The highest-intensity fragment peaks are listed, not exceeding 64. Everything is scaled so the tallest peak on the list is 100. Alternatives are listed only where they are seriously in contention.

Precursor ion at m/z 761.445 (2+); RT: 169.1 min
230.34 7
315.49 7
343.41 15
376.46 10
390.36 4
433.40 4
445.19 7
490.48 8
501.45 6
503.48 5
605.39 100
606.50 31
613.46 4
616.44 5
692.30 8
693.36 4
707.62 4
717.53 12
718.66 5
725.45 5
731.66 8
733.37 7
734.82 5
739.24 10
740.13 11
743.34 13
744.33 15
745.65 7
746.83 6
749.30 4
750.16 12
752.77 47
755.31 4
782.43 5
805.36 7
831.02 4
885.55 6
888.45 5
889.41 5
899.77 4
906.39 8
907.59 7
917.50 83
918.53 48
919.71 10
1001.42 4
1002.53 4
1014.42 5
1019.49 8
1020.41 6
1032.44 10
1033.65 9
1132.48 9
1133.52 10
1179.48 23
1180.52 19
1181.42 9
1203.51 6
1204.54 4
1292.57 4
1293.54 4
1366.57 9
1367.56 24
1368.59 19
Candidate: (tmt)-LFDSLTLLASGR
P(correct): 0.99
Monoisotopic mass: 1520.8765 Da | Share of listed intensity explained: 61% | Bonds covered: 8 of 11 | Taxon: Homo sapiens | Measured neutral mass: 1520.875 Da
Labelled peaks:
ion	m/z
y4	390.36
y5	503.48
y6	616.44
y7	717.53
y9	917.50
y10	1032.44
y11	1179.48
b1	343.41
b2	490.48
b3	605.39
b4	692.30
b5	805.36
b6	906.39
b7	1019.49
b8	1132.48
y10-H2O	1014.42
b6-H2O	888.45
prec-H2O^2	752.77
b3 M+1	606.50
b4 M+1	693.36
y7 M+1	718.66
y9 M+1	918.53
b7 M+1	1020.41
y11 M+1	1180.52

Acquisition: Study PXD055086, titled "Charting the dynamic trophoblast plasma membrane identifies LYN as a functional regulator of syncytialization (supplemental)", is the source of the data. The sample was taken from Homo sapiens. The sample: extract: streptavidin enrichment of proximity-biotinylated plasma membrane proteins. Proteolytic enzyme: trypsin. Instrument: Orbitrap Fusion Lumos, CID. Fragment masses are of low resolution, good to about 0.5 m/z.